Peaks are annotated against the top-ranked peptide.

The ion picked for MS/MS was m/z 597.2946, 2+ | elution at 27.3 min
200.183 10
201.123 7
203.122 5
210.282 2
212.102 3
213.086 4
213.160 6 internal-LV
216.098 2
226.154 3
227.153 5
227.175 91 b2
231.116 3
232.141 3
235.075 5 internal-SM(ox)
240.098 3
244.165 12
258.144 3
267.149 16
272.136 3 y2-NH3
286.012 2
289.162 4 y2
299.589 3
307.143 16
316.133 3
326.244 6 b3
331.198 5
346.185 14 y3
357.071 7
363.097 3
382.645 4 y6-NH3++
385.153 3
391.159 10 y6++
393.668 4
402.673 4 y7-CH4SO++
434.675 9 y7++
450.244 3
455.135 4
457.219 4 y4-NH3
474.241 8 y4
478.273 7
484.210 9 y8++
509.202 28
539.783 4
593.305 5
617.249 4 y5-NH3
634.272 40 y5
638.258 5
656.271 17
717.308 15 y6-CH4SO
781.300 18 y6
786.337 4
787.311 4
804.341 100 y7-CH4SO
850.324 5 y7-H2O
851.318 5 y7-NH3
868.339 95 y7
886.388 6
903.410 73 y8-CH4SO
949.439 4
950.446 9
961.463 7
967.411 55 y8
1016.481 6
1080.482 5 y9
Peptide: LLVSM(ox)C(cam)QGNR
Confidence: near certain, 99%
Mods: oxidation on M5 and carbamidomethylation on C6 | Formula: C47H84N16O16S2 | Calculated monoisotopic mass: 1192.5693 Da | Precursor mass error: +4.5 ppm | Matched intensity: 71%

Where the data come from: The material is from Homo sapiens. Recorded for this sample: strain: HEK293T; material: cells; genotype: HER2 overexpression. The digest was prepared with trypsin. The instrument in this experiment was Q Exactive; ions were fragmented by HCD.